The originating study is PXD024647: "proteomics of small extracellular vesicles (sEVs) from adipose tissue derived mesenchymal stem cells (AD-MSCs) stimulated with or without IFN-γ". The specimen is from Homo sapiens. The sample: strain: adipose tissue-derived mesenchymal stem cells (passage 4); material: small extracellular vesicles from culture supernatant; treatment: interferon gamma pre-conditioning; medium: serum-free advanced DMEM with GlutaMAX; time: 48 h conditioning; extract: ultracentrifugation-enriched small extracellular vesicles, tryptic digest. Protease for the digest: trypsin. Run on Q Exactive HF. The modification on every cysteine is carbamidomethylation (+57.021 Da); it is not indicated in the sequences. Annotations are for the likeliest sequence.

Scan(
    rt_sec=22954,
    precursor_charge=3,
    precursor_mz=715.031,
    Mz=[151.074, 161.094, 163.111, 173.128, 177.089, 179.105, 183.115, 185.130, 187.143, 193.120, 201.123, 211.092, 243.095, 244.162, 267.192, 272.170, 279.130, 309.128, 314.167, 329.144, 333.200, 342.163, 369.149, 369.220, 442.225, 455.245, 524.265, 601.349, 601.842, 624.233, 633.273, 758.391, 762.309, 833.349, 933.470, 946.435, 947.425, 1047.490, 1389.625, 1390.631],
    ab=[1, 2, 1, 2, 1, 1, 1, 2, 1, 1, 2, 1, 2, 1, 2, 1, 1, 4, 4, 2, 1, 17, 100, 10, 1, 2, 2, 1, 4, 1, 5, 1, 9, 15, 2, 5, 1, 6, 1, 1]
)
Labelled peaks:
y2 272.170
y5 633.273
y6 762.309
y7 833.349
y8 946.435
y9 1047.490
y12 1389.625
b2 243.095
b3 342.163
b4 455.245
b5-H2O 524.265
a3 314.167
internal-VND 329.144
internal-IVND 442.225
y12 iso1 1390.631
Candidates:
- (+27.99)-DVVLSIVNDLTIAESNCPR - fairly high, 85%
- other - very low, 15%
Mods: formylation on the N-terminus
Explained intensity: 34%
From protein: Collagen alpha-3(VI) chain (COL6A3, P12111)
Location: 2423-2441
Organism: Homo sapiens
Observed mass: 2142.071 Da
Order not shown by the fragments: D1-V2, S5-V7, N8-L10, S15-C17, P18-R19